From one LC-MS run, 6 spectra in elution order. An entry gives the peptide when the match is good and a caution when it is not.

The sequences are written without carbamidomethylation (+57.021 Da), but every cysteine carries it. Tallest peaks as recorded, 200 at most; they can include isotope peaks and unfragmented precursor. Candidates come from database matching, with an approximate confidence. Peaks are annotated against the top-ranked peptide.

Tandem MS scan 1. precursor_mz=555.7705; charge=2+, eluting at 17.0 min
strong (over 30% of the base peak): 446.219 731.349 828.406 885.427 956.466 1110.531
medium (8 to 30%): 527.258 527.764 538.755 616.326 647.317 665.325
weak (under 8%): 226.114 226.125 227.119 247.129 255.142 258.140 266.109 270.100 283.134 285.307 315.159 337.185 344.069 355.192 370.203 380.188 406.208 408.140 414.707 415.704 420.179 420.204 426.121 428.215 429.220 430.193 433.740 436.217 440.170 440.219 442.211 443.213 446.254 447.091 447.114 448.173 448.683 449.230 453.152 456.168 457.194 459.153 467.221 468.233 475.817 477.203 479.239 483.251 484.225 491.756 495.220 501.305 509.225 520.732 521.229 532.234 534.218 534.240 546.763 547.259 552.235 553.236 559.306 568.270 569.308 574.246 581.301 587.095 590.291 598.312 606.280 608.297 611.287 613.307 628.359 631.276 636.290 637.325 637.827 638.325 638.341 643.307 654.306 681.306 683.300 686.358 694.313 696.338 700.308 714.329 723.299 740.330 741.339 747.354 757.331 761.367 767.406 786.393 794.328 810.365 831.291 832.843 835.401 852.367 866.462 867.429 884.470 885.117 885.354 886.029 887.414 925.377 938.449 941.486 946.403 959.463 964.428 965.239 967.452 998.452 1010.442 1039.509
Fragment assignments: none made
Sequence: no peptide assigned

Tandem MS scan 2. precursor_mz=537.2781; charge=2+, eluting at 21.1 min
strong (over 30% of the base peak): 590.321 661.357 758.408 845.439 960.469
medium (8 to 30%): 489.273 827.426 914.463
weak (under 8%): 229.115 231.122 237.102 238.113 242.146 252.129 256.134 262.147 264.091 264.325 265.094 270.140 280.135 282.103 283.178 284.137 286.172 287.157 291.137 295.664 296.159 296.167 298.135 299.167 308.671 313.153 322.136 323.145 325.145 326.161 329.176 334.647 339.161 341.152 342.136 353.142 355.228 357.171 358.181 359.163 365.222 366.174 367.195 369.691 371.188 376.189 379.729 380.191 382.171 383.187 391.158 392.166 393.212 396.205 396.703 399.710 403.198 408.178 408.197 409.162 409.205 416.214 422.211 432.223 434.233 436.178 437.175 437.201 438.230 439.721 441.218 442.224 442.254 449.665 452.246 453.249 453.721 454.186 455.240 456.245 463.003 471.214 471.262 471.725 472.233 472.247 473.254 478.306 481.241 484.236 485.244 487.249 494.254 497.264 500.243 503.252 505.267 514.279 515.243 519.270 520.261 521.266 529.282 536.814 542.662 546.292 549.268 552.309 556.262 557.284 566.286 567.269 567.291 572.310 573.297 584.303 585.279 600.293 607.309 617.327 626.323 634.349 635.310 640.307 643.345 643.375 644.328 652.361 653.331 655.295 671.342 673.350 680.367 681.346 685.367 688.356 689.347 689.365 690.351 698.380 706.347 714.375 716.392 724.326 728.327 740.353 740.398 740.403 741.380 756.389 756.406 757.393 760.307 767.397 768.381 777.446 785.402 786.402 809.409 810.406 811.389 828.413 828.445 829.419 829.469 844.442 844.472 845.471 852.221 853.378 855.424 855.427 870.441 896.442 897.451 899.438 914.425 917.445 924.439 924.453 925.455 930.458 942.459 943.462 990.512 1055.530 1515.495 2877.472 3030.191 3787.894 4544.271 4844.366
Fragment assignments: none made
Sequence: unassigned

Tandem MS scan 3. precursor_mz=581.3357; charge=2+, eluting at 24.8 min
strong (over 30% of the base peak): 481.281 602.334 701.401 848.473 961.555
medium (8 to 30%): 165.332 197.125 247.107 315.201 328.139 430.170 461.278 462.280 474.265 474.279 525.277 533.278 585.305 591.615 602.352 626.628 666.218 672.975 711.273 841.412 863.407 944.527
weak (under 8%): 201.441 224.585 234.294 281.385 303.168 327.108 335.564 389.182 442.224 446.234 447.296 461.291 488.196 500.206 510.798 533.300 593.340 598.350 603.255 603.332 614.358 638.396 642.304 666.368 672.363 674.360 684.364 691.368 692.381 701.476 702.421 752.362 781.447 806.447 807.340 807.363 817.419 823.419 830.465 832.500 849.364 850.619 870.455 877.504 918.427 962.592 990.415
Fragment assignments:
y4 461.28
y7 +CKV 848.47
y8 +I 961.56
y8++ 481.28
b5 602.33
b6 +V 701.40
y7-H2O 830.47
y8-NH3 944.53
b5-NH3 585.31
b6-NH3 684.36
b5 M+1 603.33
Sequence: SLICKVNLSK, probability 75%

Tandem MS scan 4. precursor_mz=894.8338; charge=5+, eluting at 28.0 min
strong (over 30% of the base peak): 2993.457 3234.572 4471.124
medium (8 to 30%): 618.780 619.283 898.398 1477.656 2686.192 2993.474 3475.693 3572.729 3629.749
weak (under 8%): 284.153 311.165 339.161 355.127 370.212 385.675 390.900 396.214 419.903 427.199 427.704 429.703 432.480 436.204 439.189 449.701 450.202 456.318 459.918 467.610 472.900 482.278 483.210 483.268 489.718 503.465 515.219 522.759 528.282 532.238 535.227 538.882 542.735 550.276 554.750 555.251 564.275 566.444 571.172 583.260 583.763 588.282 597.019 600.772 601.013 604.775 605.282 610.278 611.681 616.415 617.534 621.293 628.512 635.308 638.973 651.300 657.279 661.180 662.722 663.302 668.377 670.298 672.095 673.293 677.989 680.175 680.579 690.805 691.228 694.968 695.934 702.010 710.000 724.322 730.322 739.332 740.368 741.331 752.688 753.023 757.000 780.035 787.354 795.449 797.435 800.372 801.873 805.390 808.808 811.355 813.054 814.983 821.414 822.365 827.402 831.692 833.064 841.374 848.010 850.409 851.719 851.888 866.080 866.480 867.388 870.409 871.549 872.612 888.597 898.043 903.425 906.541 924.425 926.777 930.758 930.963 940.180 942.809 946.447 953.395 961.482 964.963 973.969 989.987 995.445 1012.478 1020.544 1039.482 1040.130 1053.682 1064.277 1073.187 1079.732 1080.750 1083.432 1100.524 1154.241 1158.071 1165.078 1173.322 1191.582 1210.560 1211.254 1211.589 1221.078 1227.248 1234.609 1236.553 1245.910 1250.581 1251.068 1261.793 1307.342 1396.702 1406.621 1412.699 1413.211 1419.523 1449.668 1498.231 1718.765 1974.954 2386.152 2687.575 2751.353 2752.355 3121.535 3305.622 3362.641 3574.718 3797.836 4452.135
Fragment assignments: none made
Sequence: unidentified

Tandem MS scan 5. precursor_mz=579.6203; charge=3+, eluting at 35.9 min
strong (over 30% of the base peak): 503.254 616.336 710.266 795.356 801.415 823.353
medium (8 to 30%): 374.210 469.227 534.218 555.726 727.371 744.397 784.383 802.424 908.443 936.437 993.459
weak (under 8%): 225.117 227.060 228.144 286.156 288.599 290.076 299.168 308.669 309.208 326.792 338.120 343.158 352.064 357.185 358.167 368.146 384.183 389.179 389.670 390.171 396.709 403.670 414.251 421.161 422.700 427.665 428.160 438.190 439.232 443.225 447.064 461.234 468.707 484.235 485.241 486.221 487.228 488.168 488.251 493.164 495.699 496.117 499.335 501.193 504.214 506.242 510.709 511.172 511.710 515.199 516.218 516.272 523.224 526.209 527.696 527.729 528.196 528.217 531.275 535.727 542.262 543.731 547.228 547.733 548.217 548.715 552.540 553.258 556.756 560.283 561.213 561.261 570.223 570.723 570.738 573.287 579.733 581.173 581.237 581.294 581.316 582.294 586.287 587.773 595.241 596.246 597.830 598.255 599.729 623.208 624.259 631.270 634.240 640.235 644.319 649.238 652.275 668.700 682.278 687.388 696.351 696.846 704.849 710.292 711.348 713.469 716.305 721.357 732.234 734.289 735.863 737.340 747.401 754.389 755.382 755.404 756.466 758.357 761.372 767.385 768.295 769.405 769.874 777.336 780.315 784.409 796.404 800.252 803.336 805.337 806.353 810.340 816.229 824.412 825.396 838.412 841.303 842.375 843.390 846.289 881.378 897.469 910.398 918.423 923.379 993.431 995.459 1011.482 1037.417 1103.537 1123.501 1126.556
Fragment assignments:
y3 +AQR 374.21
y4 +E 503.25
y5 +L 616.34
y5++ 308.67
y6 +Q 744.40
y7 +G 801.42
y12++ 704.85
b5 595.24
b6 +D 710.27
b7 +L 823.35
b8 +L 936.44
b9 +G 993.46
b10++ +Q 561.26
y3-NH3 357.19
y4-H2O 485.24
y4-NH3 486.22
y6-NH3 727.37
y7-NH3 784.38
y8-NH3 897.47
y12-NH3++ 696.35
y14-H2O++ 824.41
b7-H2O 805.34
b7-NH3++ 403.67
b8-H2O 918.42
a6 682.28
a7 795.36
a8 908.44
internal LGQ 299.17
internal EHED 511.17
y4-NH3 M+1 487.23
b5 M+1 596.25
y12-NH3++ M+1 696.85
y7 M+1 802.42
Sequence: AQEHEDLLGQLEAQR, probability 99%
Monoisotopic mass: 1735.8489 Da; Protein's organism: Mus musculus

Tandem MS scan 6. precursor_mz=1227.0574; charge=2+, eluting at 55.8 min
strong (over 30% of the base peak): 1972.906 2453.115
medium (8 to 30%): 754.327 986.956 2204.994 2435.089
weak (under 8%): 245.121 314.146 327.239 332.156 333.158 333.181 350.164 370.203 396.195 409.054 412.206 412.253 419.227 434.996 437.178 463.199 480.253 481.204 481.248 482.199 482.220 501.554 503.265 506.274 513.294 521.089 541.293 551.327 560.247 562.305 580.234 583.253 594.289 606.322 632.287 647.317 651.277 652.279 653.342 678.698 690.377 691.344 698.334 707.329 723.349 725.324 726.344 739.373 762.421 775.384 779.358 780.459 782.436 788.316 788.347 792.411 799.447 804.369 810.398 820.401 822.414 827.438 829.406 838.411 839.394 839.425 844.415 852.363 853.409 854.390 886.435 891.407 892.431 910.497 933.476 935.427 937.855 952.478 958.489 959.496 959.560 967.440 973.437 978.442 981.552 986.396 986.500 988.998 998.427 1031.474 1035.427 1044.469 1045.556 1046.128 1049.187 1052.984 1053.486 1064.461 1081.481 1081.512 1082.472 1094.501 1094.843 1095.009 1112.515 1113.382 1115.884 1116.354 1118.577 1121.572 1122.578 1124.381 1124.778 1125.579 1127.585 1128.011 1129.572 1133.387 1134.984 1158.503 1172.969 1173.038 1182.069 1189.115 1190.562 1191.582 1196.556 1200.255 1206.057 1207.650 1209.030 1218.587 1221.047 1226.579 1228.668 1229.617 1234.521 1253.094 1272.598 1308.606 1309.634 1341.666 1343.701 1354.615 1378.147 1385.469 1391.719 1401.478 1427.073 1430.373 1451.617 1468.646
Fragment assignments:
y3 +ASR 333.18
y4 +F 480.25
y5 +N 594.29
y6 +C 754.33
y8 +NV 967.44
y9 +N 1081.48
y11 +NI 1308.61
y12 +C 1468.65
y16 1972.91
y16++ 986.96
y18 +TM 2204.99
b3 +FTT 350.16
b4 +M 481.20
b6 +PF 725.32
b7 +L 838.41
y2-NH3 245.12
y9-NH3 1064.46
y12-NH3 1451.62
y16-NH3++ 978.44
b3-H2O 332.16
b4-H2O 463.20
b5-H2O 560.25
b7-H2O 820.40
b11-H2O 1354.62
precursor 2453.12
Sequence: FTTMPFLFCNINNVCNFASR, probability 99%
Monoisotopic mass: 2452.1126 Da; Protein's organism: Mus musculus

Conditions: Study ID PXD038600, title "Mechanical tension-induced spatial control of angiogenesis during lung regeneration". Sample source (organism): Mus musculus. The study asks how altered mechanical forces after unilateral pneumonectomy spatially control blood vessel formation during mouse lung regrowth. Extracellular matrix was isolated from proximal and peripheral lung regions of sham-operated and pneumonectomy-treated mice (three each) and profiled by proteomics. Sample conditions: strain: C57BL/6; material: lung; extract: extracellular matrix. Protein cleavage by trypsin. The mass spectrometer was Q Exactive HF.